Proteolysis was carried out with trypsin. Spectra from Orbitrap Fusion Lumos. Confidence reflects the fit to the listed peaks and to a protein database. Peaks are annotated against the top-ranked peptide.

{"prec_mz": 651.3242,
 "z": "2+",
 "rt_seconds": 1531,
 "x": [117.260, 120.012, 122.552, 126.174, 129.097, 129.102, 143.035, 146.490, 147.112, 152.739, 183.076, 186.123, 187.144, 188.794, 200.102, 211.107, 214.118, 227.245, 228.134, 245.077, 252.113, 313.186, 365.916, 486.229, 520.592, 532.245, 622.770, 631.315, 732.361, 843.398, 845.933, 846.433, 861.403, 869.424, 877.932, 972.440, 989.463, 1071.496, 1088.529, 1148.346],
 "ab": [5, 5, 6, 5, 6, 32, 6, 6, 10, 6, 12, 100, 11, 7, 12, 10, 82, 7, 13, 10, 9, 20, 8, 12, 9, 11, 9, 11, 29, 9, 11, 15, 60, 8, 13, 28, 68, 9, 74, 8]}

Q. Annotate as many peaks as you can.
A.
* 532.25 = y4+
* 631.32 = y5+
* 732.36 = y6+
* 861.40 = y7+
* 989.46 = y8+
* 1088.53 = y9+
* 214.12 = b2+
* 313.19 = b3+
* 245.08 = y2-NH3+
* 843.40 = y7-H2O+
* 972.44 = y8-NH3+
* 486.23 = y8-H2O++
* 1071.50 = y9-NH3+
* 186.12 = a2+
* 228.13 = int VQ

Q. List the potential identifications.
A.
1) NVVQETVNRNE 99%